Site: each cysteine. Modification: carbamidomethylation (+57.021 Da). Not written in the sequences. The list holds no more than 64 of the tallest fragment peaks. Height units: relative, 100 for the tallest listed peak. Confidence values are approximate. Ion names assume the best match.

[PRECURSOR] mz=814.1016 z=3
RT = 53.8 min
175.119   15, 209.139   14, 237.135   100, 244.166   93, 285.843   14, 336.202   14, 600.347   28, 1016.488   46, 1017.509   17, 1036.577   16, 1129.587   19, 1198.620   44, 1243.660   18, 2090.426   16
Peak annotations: 209.139 a2, 237.135 b2, 244.166 y2, 336.202 b3, 1016.488 b11, 1129.587 b12, 1198.620 y9
Peptide matches: {"VHVSGHAAAGELIYCYNILKPK": "leaning, 65%", "VHVSGHAAAGELLYCYNILKPK": "doubtful, 20%"}
The sequence fits with Ile and with Leu.
Precursor neutral mass: 2439.283 Da

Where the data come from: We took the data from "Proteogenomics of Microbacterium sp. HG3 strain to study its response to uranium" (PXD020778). Material from Microbacterium sp. was analysed. Recorded for this sample: strain: HG3. Protein cleavage by trypsin. Data acquired on Q Exactive HF.